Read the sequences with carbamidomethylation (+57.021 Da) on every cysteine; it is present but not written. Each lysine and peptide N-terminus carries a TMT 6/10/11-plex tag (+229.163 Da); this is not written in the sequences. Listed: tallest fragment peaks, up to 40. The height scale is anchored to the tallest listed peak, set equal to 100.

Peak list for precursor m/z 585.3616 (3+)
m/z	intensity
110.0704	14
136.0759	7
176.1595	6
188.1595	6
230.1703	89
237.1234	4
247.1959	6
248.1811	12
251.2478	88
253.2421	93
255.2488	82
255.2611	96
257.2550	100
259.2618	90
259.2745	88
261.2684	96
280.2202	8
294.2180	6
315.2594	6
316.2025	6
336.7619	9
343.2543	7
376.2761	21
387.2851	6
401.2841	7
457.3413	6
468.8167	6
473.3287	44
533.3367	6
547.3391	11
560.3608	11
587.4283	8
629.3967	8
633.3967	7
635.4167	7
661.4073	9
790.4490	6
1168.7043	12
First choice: KITYETSPK
Certainty: fairly confident, 90%
Could also be: none found
Mods: only the fixed ones; Chemical formula: C72[13C]12H139N14[15N]3O22; Calculated monoisotopic mass: 1753.0594 Da; Precursor error: +2.0 ppm; Intensity explained: 20%; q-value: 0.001; Protein match: E3 ubiquitin-protein ligase MARCH2 (MGAL_10B009462, A0A8B6F544); Protein positions: 317-325; Protein's organism: Mytilus galloprovincialis; Measured neutral mass: 1753.063 Da; Order not fixed by the main ion series: I2-T3
What each peak is: 376.2761 is y1 +K; 473.3287 is y2 +P; 560.3608 is y3 +S; 661.4073 is y4 +T; 790.4490 is y5 +E; 587.4283 is b1 +K; 294.2180 is b1++; 401.2841 is b3++ +IT; 547.3391 is b5++ +YE; 136.0759 is immonium Y; 230.1703 is whole tag

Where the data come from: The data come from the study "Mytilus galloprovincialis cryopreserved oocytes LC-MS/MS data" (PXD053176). Species sampled: Mytilus galloprovincialis. Experimental condition: material: oocytes; multiplexed conditions: seawater control, DMSO 1.5 M, ethylene glycol 1.5 M, each cryoprotectant with flash freezing or monitored slow freezing; fraction: 6. Proteolysis was carried out with trypsin. Acquisition instrument: LTQ Orbitrap Elite.